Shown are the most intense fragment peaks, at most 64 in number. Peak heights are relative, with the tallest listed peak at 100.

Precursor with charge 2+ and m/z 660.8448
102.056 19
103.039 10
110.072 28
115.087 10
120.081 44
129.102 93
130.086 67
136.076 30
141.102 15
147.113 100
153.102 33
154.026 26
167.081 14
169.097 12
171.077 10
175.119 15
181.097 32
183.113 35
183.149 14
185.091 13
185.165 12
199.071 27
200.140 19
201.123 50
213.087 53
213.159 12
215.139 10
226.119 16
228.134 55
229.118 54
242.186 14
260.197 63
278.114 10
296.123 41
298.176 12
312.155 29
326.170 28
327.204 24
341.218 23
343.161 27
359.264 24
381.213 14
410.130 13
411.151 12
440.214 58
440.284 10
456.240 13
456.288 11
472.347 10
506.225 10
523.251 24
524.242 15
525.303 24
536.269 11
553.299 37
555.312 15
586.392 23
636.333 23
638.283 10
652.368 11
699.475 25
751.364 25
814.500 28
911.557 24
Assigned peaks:
147.113 → y1
260.197 → y2
359.264 → y3
472.347 → y4
586.392 → y5
699.475 → y6
814.500 → y7
911.557 → y8
229.118 → b2
410.130 → b3
129.102 → y1-H2O
130.086 → y1-NH3
242.186 → y2-H2O
555.312 → y10-H3PO4++
312.155 → b3-H3PO4
751.364 → b7-H3PO4
201.123 → a2
326.170 → PDI internal
327.204 → NIV internal
341.218 → INI internal
343.161 → DIN internal
440.214 → PDIN internal
440.284 → INIV internal
553.299 → PDINI internal
652.368 → PDINIV internal
Leading candidate: LDT[+79.9663]PDINIVLK
Estimated probability: 0.99
Modified residues: phosphorylation on T3
Calculated mass: 1319.6738 Da
Intensity explained: 52%
Precursor neutral mass: 1319.675 Da
Order taken from the database: L1-D2

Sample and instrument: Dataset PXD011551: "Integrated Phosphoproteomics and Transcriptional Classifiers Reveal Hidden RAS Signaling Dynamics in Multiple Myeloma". The origin of the sample is Homo sapiens. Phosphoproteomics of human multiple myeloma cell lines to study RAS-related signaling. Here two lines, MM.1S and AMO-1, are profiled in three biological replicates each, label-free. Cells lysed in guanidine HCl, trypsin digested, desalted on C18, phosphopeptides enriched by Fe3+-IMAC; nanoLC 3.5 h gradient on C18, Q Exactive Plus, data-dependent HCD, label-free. Conditions of this sample: health: multiple myeloma; strain: MM.1S; extract: phosphopeptide enrichment (Fe3+-IMAC). The protein sample was treated with trypsin for digestion. Which instrument and fragmentation? Q Exactive Plus and HCD.